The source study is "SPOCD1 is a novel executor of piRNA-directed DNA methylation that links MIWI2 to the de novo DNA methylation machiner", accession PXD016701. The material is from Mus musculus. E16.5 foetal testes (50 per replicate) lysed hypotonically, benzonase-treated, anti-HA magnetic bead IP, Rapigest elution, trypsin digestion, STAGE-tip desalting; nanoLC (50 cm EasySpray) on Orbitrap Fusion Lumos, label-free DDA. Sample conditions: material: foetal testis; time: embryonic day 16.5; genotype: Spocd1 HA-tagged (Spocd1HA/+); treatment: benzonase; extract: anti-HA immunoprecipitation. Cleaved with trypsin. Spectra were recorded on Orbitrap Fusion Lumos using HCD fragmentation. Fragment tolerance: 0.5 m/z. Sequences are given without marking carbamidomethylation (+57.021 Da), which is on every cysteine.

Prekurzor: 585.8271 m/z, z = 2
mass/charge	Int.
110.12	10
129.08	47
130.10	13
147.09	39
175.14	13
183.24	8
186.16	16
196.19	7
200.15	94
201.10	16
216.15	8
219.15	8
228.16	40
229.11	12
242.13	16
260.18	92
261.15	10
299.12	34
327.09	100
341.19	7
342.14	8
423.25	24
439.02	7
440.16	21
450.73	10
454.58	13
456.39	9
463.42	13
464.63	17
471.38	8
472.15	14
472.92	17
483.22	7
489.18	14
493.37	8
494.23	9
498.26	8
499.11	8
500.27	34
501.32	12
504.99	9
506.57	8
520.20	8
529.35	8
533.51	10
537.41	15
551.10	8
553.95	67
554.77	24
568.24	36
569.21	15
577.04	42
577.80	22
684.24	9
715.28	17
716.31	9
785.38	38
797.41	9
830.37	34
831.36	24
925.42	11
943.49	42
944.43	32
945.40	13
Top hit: QLVNNDNLLK (90%); NILDSKPAANK (5%)
More than one sequence is compatible with the scan.
Elemental formula: C50H87N15O17; Explained intensity: 21%; Protein match: F-actin-capping protein subunit alpha (Capza1b, Q9CR52); Measured neutral mass: 1169.640 Da
Ions assigned (first sequence):
  147.09 y1
  260.18 y2
  830.37 y7
  242.13 b2
  341.19 b3
  684.24 b6
  129.08 y1-18
  577.04 parent-18^2+